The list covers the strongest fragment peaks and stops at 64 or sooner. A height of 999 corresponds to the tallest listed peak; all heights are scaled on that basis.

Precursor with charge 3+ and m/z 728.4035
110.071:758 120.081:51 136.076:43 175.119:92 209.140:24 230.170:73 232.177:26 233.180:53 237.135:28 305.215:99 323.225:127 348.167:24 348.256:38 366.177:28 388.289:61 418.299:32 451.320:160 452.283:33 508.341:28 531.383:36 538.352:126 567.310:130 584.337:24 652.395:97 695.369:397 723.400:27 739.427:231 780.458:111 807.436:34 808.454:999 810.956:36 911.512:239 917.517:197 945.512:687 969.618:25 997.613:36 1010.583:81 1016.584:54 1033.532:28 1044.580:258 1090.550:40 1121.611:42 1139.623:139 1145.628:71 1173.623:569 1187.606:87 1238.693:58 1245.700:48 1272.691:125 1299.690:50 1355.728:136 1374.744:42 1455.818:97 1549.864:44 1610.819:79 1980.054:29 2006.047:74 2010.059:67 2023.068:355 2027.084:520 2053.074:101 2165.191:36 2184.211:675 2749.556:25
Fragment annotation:
* 451.320 = y1
* 538.352 = y2
* 652.395 = y3
* 739.427 = y4
* 911.512 = y6
* 1010.583 = y7
* 1139.623 = y8
* 1238.693 = y9
* 452.283 = b1
* 567.310 = b2
* 695.369 = b3
* 808.454 = b4
* 945.512 = b5
* 1044.580 = b6
* 1173.623 = b7
* 1272.691 = b8
* 1121.611 = y8-H2O
* 1355.728 = b9-H2O
* 780.458 = a4
* 917.517 = a5
* 1016.584 = a6
* 1145.628 = a7
* 209.140 = int HV-CO
* 237.135 = int HV
* 348.167 = int HVE-H2O
* 366.177 = int HVE
* 110.071 = immonium H
* 120.081 = immonium F
* 305.215 = tag ion
Proposed sequence: [+304.2071]-FDQLHVEVTASNSK[+304.2071] 99%
PTMs: a TMTpro tag on the N-terminus and a TMTpro tag on K14; Chemical formula: C84[13C]14H157N21[15N]4O30; Monoisotopic mass: 2182.1879 Da; Share of listed intensity explained: 65%; Backbone bonds with an ion: 12 of 13; Source protein: Inter-alpha-trypsin inhibitor heavy chain 5 (Itih5, M0RAR2); Residues: 567-580; Species: Rattus norvegicus

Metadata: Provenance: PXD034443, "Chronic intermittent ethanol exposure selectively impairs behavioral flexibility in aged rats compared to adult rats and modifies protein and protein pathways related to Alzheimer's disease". Organism(s): Rattus norvegicus. Sample details: material: hippocampus; time: aged (70 weeks old at start); tmt mix: ethanol gavage and water gavage rats; fraction: 4. Digestion: trypsin. The instrument in this experiment was Q Exactive HF.